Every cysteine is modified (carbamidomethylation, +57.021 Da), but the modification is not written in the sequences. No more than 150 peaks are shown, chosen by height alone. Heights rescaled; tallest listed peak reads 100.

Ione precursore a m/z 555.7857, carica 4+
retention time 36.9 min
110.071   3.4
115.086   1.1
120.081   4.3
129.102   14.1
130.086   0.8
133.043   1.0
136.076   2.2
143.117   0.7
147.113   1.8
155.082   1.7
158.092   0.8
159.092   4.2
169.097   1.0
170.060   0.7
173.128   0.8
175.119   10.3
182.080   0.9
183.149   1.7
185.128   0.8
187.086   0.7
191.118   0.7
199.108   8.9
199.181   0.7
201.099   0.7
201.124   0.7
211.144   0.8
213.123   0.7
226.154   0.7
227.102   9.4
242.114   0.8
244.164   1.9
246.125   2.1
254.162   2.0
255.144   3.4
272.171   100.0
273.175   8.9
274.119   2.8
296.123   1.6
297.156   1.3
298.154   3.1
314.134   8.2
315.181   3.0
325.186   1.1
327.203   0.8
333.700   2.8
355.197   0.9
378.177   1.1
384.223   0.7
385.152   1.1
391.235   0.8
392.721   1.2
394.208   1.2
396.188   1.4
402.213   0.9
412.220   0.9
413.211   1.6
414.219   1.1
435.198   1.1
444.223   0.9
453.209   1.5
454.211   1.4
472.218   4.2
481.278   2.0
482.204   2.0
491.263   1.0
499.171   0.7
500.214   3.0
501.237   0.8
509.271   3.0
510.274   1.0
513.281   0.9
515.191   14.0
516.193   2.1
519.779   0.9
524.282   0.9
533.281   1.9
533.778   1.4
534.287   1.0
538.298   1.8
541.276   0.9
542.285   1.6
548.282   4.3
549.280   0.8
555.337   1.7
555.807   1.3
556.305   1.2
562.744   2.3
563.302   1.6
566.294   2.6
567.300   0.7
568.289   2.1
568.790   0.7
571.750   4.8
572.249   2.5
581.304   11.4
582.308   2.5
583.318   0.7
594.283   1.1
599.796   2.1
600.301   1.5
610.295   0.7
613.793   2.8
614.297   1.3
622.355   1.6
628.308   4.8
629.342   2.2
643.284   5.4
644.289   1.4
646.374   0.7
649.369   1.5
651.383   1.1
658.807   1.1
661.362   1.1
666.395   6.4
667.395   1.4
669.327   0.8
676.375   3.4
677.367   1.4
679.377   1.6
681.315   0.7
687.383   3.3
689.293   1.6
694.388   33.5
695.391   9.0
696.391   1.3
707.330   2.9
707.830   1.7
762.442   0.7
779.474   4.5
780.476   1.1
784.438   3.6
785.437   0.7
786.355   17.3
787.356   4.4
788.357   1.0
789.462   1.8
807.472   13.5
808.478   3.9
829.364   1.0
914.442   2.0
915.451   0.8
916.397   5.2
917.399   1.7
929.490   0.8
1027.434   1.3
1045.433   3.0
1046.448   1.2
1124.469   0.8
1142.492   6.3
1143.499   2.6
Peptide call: KGPGPSGLLPESWKPGMGGDPR
Confidence in the match: 0.99
Other candidates: none close
Chemical formula: C98H154N28O29S; Calculated monoisotopic mass: 2219.1157 Da; Matched intensity: 67%; Measured neutral mass: 2219.114 Da
Assigned peaks: 272.171 -> y2, 694.388 -> b8, 786.355 -> y8, 515.191 -> internal-PGMGGD, 807.472 -> b9, 581.304 -> b7, 175.119 -> y1, 227.102 -> internal-PE, 695.391 -> b8 13C, 199.108 -> internal-PE-CO, 273.175 -> y2 13C, 314.134 -> internal-PES, 666.395 -> a8, 628.308 -> internal-PESWK, 779.474 -> a9, 787.356 -> y8 13C, 159.092 -> imm W, 808.478 -> b9 13C, 255.144 -> y2-NH3, 676.375 -> b8-H2O, 315.181 -> internal-WK, 509.271 -> internal-PGPSGL, 500.214 -> internal-PESW, 707.330 -> y13++, 274.119 -> internal-SW, 582.308 -> b7 13C, 516.193 -> internal-PGMGGD 13C, 246.125 -> internal-SW-CO, 254.162 -> y2-H2O, 914.442 -> y9, 789.462 -> b9-H2O, 707.830 -> y13++ 13C, 155.082 -> internal-GP, 183.149 -> internal-LP-CO, 296.123 -> internal-PES-H2O, 396.188 -> internal-PGPSG, 667.395 -> a8 13C, 677.367 -> b8-NH3, 696.391 -> b8 13C2, 658.807 -> y12++, 780.476 -> a9 13C, 594.283 -> y11++, 414.219 -> internal-KPGM, 169.097 -> b2-NH3, 788.357 -> y8 13C2, 510.274 -> internal-PGPSGL 13C, 402.213 -> internal-SWK, 444.223 -> y4, 524.282 -> b6, 355.197 -> internal-PSGL, 242.114 -> internal-GPS, 915.451 -> y9 13C, 158.092 -> y1-NH3, 211.144 -> internal-LP, 501.237 -> y5, 226.154 -> internal-KP

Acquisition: Recorded for this sample: run type: standard. Fragmentation method: HCD. Material: synthetic peptides.